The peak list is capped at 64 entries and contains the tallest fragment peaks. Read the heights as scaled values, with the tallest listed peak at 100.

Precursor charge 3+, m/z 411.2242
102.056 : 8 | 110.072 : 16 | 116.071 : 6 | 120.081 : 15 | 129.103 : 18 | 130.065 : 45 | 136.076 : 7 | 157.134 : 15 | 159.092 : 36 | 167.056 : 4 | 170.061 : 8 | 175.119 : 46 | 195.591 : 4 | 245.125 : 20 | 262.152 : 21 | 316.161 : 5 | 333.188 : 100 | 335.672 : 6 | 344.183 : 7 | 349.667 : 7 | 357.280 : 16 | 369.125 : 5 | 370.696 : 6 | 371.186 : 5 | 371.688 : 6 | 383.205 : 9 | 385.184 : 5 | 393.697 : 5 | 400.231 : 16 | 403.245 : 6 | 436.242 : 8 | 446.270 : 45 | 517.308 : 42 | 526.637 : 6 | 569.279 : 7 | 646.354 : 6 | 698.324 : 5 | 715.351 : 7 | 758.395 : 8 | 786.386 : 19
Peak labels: 175.12 is y1+ +R, 262.15 is y2+ +S, 333.19 is y3+ +A, 446.27 is y4+ +I, 517.31 is y5+ +A, 646.35 is y6+ +E, 400.23 is b3+ +KRD, 715.35 is b5+ +WE, 786.39 is b6+ +A, 393.70 is b6++, 245.13 is y2-NH3+, 316.16 is y3-NH3+, 383.21 is b3-NH3+, 569.28 is b4-NH3+, 698.32 is b5-NH3+, 349.67 is b5-NH3++, 385.18 is b6-NH3++, 758.40 is a6+, 102.06 is imm(E), 159.09 is imm(W)
Sequence: KRDWEAIASR
Probability: 99%
Mods: none | Elemental formula: C53H86N18O16 | Theoretical neutral mass: 1230.6469 Da | Mass error: +3.1 ppm | Matched intensity: 67% | Backbone bonds with an ion: 7 of 9 | Protein: YLP motif-containing protein 1 (YLPM1, P49750) | Position in protein: 2067-2076 | Species: Homo sapiens | Observed mass: 1230.651 Da

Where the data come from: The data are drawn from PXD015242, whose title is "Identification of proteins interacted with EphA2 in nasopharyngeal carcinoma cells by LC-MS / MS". Source species: Homo sapiens. Proteins were subjected to digestion with trypsin. The peptide ions were fragmented by HCD; the mass spectrometer was Q Exactive.